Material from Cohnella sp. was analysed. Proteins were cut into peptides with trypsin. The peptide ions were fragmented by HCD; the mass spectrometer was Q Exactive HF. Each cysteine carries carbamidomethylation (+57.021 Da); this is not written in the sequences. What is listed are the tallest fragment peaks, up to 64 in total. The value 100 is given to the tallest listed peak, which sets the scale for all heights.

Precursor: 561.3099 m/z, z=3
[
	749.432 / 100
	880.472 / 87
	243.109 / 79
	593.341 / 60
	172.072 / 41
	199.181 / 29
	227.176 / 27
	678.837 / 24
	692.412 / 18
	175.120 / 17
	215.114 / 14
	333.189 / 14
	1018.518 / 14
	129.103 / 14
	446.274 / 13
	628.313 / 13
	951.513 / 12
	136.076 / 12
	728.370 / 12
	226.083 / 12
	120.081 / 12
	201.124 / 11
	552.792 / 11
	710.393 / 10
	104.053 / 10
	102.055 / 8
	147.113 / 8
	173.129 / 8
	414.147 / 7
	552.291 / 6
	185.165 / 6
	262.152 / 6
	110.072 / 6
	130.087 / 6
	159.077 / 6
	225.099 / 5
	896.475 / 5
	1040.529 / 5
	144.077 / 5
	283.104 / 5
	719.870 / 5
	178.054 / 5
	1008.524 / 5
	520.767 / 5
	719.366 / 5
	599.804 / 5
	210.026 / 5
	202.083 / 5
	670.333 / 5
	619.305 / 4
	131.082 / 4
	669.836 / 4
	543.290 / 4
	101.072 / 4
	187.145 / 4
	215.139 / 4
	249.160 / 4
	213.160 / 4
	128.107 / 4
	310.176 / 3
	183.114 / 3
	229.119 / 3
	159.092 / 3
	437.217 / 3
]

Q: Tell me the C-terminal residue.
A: Arginine, written R.

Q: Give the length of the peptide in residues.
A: A total of 16 residues.

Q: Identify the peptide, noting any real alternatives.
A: ILVTGGTGSWGHELVR (99%)

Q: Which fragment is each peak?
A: 175.120 is y1, 710.393 is y6, 896.475 is y7, 1040.529 is y9, 520.767 is y9++, 599.804 is y11++, 628.313 is y12++, 678.837 is y13++, 728.370 is y14++, 227.176 is b2, 619.305 is y12-H2O++, 669.836 is y13-H2O++, 719.366 is y14-H2O++, 199.181 is a2, 437.217 is int(GHEL), 102.055 is E immonium, 110.072 is H immonium, 159.092 is W immonium, 670.333 is y13-H2O++ iso1, 719.870 is y14-H2O++ iso1

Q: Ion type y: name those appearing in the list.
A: y1, y6, y7, y9, y11, y12, y13 and y14.